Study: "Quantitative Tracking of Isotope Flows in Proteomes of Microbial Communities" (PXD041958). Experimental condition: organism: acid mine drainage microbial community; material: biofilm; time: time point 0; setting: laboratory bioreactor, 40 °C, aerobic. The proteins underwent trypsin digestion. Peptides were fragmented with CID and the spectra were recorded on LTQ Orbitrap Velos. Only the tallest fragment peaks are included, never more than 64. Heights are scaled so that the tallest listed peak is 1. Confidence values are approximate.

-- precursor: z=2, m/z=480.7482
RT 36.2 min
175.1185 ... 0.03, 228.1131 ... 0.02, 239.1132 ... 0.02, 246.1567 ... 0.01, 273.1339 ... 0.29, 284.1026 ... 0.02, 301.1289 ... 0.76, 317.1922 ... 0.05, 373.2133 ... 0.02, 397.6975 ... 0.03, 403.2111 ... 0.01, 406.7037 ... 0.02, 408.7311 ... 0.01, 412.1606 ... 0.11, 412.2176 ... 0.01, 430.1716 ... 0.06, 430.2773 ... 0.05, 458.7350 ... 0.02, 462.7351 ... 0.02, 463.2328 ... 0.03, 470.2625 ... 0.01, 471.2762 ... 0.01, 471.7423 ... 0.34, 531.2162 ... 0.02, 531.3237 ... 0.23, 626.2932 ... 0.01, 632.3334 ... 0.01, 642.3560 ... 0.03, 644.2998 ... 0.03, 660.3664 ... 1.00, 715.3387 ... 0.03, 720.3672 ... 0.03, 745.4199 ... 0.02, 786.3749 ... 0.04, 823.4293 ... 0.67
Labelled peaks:
ion	m/z
y(1)+	175.12
y(2)+	246.16
a(2)+	273.13
b(2)+	301.13
y(3)+	317.19
y(7)-H2O++	403.21
b(3)-H2O+	412.16
y(7)++	412.22
b(3)+	430.17
y(4)+	430.28
precursor-H2O++	471.74
b(4)+	531.22
y(5)+	531.32
b(5)-H2O+	626.29
y(6)-H2O+	642.36
b(5)+	644.30
y(6)+	660.37
b(6)+	715.34
b(7)+	786.37
y(7)+	823.43
Peptide: HYETLAAR - very high, 99%
Molecular formula: C42H65N13O13; Backbone bonds with an ion: 7 of 7; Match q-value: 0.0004; Residues whose order the peaks leave open: none